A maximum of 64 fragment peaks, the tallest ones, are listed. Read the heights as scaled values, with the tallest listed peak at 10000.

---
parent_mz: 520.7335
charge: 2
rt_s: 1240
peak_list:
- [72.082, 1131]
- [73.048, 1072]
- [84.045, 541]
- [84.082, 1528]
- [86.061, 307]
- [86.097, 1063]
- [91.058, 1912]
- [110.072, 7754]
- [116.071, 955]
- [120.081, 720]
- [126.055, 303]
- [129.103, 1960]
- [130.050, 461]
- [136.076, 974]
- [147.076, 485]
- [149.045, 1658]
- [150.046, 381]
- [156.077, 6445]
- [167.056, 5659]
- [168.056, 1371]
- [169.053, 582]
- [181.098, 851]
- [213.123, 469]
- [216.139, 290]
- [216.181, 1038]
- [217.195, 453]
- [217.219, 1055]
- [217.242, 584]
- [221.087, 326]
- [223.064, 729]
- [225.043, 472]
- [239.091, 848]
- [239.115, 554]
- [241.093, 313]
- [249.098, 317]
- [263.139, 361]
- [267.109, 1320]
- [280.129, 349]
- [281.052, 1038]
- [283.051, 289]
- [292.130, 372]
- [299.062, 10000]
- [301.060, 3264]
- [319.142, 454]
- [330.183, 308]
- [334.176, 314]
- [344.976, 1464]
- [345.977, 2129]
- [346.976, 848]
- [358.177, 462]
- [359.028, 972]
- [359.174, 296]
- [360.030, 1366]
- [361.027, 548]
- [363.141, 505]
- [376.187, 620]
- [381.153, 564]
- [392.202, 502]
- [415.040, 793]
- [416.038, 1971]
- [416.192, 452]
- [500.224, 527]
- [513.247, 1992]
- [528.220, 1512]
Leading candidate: HENFPPYH
Confidence: almost certain, 99%
Alternative assignments: none found
Mods: none | Calculated monoisotopic mass: 1039.4512 Da | Intensity explained: 31% | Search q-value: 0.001 | Source protein: Larval cuticle protein LCP-30 (HERILL_LOCUS123, A0A7R8YL41) | Protein positions: 157-164 | Protein's organism: Hermetia illucens | Stretches of unproven order: H1-E2
Explained peaks:
imm E-H2O	84.045
imm H	110.072
imm F	120.081
imm Y	136.076
y1	156.077
a2	239.115
b2-H2O	249.098
b2	267.109
y2	319.142
internal-PPY	358.177
internal-NFP	359.174
b3-H2O	363.141
b3	381.153
y3	416.192
a4	500.224
y4	513.247
b4	528.220

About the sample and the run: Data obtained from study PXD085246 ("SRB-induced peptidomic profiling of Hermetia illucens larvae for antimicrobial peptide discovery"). Derived from Hermetia illucens. Whole larvae collected 24 h after injection were ground in liquid nitrogen and lysed in 8 M urea with protease inhibitor, sonicated and centrifuged; peptides were collected by ultrafiltration and analysed by EASY-nLC 1200 nanoLC-MS/MS on a Q Exactive HF-X. Sample conditions: material: whole larvae; time: fifth-instar larvae, 24 h after challenge; treatment: untreated control; extract: 8 M urea lysate, ultrafiltration filtrate (peptides). Enzyme field: none; sample not digested. Which instrument and fragmentation? Q Exactive HF-X and HCD.